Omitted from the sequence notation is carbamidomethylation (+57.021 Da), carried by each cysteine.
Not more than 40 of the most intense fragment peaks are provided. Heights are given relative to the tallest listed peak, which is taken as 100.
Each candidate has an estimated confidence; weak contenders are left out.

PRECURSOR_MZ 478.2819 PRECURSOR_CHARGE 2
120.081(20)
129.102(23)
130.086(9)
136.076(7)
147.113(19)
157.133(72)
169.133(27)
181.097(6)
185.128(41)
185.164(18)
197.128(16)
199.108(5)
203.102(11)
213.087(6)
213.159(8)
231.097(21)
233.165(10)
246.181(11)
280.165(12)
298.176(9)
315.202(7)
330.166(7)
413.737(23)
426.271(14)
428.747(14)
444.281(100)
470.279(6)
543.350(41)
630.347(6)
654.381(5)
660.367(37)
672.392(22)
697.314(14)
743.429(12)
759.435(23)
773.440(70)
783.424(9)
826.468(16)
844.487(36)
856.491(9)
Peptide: VPVGTIVRD
Match probability: 65%
Close rivals: none of these [35%]
Neutral mass: 954.549 Da
Marked peaks: [(169.133, "a2"), (197.128, "b2"), (428.747, "y8++"), (660.367, "y6"), (759.435, "y7"), (856.491, "y8")]

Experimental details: The biological material was derived from Fervidobacterium pennivorans DSM 9078. Sample conditions: strain: DSM 9078; genome: CP003260. The digest was prepared with trypsin. Note that the instrument was Orbitrap Exploris 480.